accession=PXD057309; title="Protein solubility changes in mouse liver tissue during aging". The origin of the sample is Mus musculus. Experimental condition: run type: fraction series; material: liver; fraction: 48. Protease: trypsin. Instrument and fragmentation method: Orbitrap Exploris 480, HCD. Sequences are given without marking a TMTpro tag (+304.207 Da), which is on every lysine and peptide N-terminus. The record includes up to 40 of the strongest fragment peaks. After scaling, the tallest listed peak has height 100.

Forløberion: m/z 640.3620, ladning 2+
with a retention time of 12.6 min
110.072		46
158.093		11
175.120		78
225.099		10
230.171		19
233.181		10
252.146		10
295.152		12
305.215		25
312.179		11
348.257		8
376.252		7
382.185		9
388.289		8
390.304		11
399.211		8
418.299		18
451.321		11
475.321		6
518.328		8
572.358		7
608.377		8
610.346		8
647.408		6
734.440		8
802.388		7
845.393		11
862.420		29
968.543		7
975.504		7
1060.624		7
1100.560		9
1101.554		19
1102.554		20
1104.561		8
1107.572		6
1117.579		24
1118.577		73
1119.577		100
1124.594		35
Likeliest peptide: IGATSFSHR, probability 99%
Modifications: only the fixed ones; Calculated monoisotopic mass: 1278.7005 Da; Error: +7.0 ppm; Bonds covered: 7 of 8; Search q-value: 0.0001; Source protein: LIM domain only 7 (Lmo7, A0AAQ4VMW3); Position in protein: 1481-1489; Taxon: Mus musculus; Precursor neutral mass: 1278.709 Da; Order not shown by the fragments: A3-T4
Marked peaks:
110.072		46 imm. H
158.093		11 y1-NH3
175.120		78 y1
225.099		10 ?
230.171		19 ?
233.181		10 ?
252.146		10 ?
295.152		12 y2-NH3
305.215		25 cleaved tag
312.179		11 y2
348.257		8 ?
376.252		7 ?
382.185		9 y3-NH3
388.289		8 ?
390.304		11 a1
399.211		8 y3
418.299		18 b1
451.321		11 ?
475.321		6 b2
518.328		8 ?
572.358		7 ?
608.377		8 ?
610.346		8 ?
647.408		6 b4
734.440		8 b5
802.388		7 ?
845.393		11 y8-NH3
862.420		29 y8
968.543		7 b7
975.504		7 ?
1060.624		7 ?
1100.560		9 ?
1101.554		19 ?
1102.554		20 ?
1104.561		8 ?
1107.572		6 ?
1117.579		24 ?
1118.577		73 ?
1119.577		100 ?
1124.594		35 ?